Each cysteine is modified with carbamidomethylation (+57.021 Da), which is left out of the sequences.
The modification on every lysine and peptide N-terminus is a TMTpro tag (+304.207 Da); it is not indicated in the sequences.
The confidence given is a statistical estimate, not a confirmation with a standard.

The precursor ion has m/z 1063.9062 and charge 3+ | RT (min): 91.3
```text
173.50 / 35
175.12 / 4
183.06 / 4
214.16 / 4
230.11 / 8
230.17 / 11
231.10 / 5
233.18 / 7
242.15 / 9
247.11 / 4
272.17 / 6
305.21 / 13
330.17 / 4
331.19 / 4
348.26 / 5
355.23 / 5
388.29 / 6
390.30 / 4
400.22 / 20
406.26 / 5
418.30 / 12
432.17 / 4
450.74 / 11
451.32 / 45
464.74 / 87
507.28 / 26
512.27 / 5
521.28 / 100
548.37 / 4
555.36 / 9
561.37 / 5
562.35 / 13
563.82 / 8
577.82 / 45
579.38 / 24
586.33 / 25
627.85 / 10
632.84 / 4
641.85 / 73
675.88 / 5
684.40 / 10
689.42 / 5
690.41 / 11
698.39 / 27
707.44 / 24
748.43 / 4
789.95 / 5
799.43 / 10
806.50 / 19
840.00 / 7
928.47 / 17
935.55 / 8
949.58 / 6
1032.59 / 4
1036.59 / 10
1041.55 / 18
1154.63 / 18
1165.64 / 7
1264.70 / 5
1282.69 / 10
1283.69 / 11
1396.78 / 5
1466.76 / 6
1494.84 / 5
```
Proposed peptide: LHEDELLQLVTQSDVETEVQQK
Est. probability: 0.99
Theoretical neutral mass: 3188.7062 Da
Precursor mass error: -2.9 ppm
Intensity explained: 77%
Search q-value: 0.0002
Source protein: Golgin B1 (Golgb1, G3V6A8)
Location: 238-259
Order taken from the database: T11-Q12, S13-D14
Explained peaks:
  214.16 LQ-CO internal
  230.11 TQ internal
  231.10 ET internal
  242.15 LQ internal
  305.21 tag ion
  330.17 VET internal
  355.23 LLQ internal
  390.30 a1
  400.22 b4++
  418.30 b1
  432.17 TQSD internal
  451.32 y1
  464.74 b5++
  512.27 b6-H2O++
  521.28 b6++
  555.36 b2
  561.37 y2-H2O
  562.35 y2-NH3
  577.82 b7++
  579.38 y2
  632.84 b8-H2O++
  641.85 b8++
  684.40 b3
  689.42 y3-H2O
  690.41 y3-NH3
  698.39 b9++
  707.44 y3
  799.43 b4
  806.50 y4
  928.47 b5
  935.55 y5
  1036.59 y6
  1041.55 b6
  1154.63 b7
  1165.64 y7
  1264.70 y8
  1282.69 b8
  1283.69 b8 isotope
  1466.76 y10
  1494.84 b10

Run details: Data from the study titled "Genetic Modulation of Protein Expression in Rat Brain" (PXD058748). Species of origin: Rattus norvegicus. Sample conditions: material: whole brain. Proteins were proteolysed with trypsin. Note that the data were acquired on Orbitrap Fusion with HCD fragmentation.